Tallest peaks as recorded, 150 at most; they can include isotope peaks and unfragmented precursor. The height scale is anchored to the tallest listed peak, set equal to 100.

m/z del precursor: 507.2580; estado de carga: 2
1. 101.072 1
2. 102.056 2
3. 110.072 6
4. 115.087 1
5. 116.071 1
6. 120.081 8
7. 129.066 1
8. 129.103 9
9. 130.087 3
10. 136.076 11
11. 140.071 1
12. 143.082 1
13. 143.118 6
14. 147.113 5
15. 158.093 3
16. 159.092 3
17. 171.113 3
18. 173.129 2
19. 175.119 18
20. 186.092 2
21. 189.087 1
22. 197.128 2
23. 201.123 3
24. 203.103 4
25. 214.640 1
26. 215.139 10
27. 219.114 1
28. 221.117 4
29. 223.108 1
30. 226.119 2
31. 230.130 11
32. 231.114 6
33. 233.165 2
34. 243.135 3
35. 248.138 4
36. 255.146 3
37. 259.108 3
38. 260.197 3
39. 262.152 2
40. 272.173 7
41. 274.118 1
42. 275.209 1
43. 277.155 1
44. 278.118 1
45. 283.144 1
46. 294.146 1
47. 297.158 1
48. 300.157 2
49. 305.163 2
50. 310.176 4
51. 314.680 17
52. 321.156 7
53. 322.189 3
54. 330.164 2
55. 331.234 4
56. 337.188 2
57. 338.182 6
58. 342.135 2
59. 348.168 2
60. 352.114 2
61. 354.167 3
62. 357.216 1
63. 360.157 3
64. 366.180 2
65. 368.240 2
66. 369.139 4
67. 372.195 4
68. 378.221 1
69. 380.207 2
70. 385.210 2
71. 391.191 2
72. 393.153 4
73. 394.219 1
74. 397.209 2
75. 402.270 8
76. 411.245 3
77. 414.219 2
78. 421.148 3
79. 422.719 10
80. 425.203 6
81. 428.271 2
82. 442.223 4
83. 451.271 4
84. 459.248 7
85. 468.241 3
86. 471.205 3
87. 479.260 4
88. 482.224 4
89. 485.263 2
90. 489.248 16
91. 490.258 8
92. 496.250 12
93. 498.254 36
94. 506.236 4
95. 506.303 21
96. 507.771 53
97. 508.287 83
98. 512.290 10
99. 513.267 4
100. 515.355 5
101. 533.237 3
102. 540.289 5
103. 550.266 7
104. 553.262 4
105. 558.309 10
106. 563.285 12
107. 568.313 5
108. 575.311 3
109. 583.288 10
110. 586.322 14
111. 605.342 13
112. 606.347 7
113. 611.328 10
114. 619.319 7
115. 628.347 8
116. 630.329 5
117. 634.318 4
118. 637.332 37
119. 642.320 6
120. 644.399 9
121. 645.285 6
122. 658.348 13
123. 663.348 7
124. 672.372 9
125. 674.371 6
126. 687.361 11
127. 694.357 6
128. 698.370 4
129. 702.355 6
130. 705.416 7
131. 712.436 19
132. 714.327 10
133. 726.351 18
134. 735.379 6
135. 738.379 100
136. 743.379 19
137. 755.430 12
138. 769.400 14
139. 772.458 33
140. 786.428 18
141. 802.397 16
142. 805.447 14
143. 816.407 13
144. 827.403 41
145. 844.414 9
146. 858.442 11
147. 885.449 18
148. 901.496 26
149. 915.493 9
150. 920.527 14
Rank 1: QFTEGLYR, high, 99%
Modifications: none; Monoisotopic mass: 1012.4978 Da; Error: +3.6 ppm; Explained intensity: 22%; Cleavages seen: 6 of 7; Protein match: Uncharacterized protein (BN1205_003760, A0A125YVV7); Residues: 744-751
Annotation:
y1: 175.119
y2: 338.182
y3: 451.271
y5: 637.332
y6: 738.379
y7: 885.449
y1-17: 158.093
y2-17: 321.156
y5-18: 619.319
b2-17: 259.108
b3-17: 360.157
a1: 101.072
a2: 248.138
parent-18(2+): 498.254
int. EGL: 300.157
Imm-E: 102.056
Imm-F: 120.081
Imm-Y: 136.076

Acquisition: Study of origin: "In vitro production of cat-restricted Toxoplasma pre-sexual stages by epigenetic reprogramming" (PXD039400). Species in the dataset: Homo sapiens and Toxoplasma gondii RH. Sample conditions: strain: RH AP2XII-1 mAID / AP2XI-2 mAID; material: infected human foreskin fibroblast cells; genotype: AP2XII-1 and AP2XI-2 conditional double knockdown (auxin-inducible degron); treatment: indole-3-acetic acid (AP2 depletion); time: 48 h; medium: DMEM with 10% fetal bovine serum. Proteolysis was carried out with trypsin. MS instrument: Q Exactive HF.